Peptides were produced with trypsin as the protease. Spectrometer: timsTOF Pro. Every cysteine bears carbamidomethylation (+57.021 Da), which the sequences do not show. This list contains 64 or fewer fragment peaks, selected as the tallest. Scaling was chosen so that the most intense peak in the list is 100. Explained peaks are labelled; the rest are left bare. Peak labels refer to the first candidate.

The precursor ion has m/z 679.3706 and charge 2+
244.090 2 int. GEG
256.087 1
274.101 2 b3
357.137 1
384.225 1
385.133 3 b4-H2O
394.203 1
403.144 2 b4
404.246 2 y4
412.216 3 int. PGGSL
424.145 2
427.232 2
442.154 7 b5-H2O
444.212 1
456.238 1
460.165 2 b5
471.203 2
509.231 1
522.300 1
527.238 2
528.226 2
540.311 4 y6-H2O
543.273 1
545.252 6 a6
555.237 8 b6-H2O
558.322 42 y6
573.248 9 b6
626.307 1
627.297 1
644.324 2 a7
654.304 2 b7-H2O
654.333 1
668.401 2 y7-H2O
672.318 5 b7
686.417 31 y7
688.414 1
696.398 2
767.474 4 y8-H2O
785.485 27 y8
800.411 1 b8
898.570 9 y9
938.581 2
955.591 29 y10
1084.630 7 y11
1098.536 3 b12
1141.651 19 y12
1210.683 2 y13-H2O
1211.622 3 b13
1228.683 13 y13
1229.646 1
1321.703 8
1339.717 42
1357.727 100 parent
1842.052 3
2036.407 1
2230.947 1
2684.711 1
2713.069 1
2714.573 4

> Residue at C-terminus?
Lysine, written K.

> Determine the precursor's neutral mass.
It comes to 1356.727 Da, via (m/z − 1.00728) × 2.

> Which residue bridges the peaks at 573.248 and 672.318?
The gap equals 99.070 and corresponds to valine (V), which has a residue mass of 99.068.

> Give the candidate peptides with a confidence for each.
ESGEGLVKPGGSLK (prob. 99%)

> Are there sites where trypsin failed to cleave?
Zero missed sites.